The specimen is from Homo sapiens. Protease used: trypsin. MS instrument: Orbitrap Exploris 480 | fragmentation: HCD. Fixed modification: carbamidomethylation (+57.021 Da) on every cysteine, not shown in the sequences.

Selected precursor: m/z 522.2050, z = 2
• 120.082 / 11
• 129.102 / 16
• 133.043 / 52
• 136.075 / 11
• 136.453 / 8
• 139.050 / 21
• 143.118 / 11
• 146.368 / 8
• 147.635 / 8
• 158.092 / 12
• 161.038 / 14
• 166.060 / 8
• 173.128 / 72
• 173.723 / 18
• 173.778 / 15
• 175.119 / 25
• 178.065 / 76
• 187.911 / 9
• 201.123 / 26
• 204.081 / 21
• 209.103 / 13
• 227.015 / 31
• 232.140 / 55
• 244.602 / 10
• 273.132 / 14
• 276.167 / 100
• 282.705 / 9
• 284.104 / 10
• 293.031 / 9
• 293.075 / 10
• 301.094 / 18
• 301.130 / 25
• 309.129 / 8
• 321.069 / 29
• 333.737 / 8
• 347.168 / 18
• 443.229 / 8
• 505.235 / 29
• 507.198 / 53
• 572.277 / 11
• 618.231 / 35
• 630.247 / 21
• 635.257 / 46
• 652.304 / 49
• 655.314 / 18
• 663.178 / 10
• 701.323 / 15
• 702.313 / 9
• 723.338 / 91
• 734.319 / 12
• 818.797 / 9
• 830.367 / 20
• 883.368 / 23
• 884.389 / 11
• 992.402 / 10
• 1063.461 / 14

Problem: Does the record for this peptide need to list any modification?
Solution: Nope.

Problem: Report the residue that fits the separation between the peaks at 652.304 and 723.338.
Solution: The residue mass of alanine (A) is 71.037, which matches the gap of 71.034.

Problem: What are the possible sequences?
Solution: CCAFNDTR - firm

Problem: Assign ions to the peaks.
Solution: immonium F 120.082, a1 133.043, y1-NH3 158.092, y1 175.119, y2 276.167, a2 293.075, b2 321.069, y4 505.235, y5 652.304, y6 723.338, y7 883.368

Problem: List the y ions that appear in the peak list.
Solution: y1, y2, y4, y5, y6 and y7.

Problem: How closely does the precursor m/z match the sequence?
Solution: With a calculated m/z of 522.2053, the error comes to -0.6 ppm.

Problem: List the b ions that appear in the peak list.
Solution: b2.